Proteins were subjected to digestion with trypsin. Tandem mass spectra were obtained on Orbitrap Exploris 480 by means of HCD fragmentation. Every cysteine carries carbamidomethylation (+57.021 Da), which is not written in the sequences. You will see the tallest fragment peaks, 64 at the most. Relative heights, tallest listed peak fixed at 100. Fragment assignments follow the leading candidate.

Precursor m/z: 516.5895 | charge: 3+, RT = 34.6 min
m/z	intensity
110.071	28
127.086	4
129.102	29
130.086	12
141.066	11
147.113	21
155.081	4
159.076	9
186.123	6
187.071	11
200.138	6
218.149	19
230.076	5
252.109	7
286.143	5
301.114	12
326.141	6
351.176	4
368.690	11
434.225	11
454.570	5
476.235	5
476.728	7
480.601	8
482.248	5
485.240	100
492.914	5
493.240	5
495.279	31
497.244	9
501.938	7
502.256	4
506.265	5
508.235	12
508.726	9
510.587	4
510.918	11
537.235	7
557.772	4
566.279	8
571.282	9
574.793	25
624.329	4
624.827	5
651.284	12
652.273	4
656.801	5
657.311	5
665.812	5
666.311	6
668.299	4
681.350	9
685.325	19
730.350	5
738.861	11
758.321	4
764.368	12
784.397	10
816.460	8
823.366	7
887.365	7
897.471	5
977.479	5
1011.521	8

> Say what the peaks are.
{"110.071": "imm H", "129.102": "y1-H2O", "130.086": "y1-NH3", "147.113": "y1", "159.076": "a2", "187.071": "b2", "200.138": "y2-H2O", "218.149": "y2", "230.076": "internal DN", "252.109": "internal HN", "286.143": "y5++", "301.114": "b3", "351.176": "internal NVH", "434.225": "y4", "454.570": "y12+++", "492.914": "y13+++", "506.265": "y9++", "510.587": "precursor-H2O+++", "510.918": "precursor-NH3+++", "537.235": "b5", "557.772": "b10++", "566.279": "y10-NH3++", "571.282": "y5", "574.793": "y10++", "624.329": "y11++", "624.827": "y11++ isotope", "651.284": "b6", "656.801": "b12-H2O++", "665.812": "b12++", "666.311": "b12++ isotope", "668.299": "y6-NH3", "681.350": "y12++", "685.325": "y6", "730.350": "y13-NH3++", "738.861": "y13++", "764.368": "b7", "784.397": "y7", "897.471": "y8", "977.479": "b9", "1011.521": "y9"}

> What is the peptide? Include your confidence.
{"ADNVHNIVNHSEAK": "99%"}